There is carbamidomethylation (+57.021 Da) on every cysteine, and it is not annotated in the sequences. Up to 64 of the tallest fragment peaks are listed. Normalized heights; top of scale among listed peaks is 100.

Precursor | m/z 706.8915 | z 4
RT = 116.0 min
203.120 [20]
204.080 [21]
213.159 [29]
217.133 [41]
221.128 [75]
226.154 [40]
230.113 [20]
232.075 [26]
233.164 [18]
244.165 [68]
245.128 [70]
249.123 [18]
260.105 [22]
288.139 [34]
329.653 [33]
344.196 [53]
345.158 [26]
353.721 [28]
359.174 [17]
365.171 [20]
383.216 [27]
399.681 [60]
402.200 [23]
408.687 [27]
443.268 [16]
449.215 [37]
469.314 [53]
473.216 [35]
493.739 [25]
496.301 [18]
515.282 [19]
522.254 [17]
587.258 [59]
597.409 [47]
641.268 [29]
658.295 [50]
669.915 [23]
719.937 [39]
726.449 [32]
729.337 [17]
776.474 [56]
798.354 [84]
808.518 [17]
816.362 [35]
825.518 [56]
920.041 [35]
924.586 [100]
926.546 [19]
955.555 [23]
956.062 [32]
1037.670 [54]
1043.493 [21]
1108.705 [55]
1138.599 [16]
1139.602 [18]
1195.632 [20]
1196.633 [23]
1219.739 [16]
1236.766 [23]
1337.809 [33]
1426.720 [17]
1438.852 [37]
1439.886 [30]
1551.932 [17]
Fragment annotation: 244.165 [y2 +PK], 469.314 [y4 +PK], 597.409 [y5 +K], 726.449 [y6 +E], 825.518 [y7 +V], 924.586 [y8 +V], 1037.670 [y9 +I], 1108.705 [y10 +A], 1236.766 [y11 +Q], 1337.809 [y12 +T], 1438.852 [y13 +T], 719.937 [y13 2+], 1551.932 [y14 +L], 776.474 [y14 2+], 920.041 [y17 2+ +GMV], 955.555 [y18 2+ +A], 232.075 [b2 +CA], 345.158 [b3 +L], 473.216 [b4 +Q], 587.258 [b5 +N], 658.295 [b6 +A], 729.337 [b7 +A], 816.362 [b8 +S], 1043.493 [b11 +VAG], 226.154 [y2-H2O], 1219.739 [y11-NH3], 641.268 [b6-NH3], 798.354 [b8-H2O], 204.080 [a2], 213.159 [int. VL], 230.113 [int. TQ], 260.105 [int. AGM], 288.139 [int. GMV], 344.196 [int. MVL], 359.174 [int. VAGM], 402.200 [int. TTQA], 956.062 [y18 2+ M+1]
Best match: CALQNAASVAGMVLTTQAIVVEKPKPK (firm)
Explained intensity: 65%

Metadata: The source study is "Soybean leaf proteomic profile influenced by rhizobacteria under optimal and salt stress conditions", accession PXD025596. The sample was prepared from Glycine max. Recorded for this sample: material: leaf; setting: growth chamber, vermiculite; time: 28 days after planting. The proteins had been digested by trypsin. Mass spectrometer used: Q Exactive HF.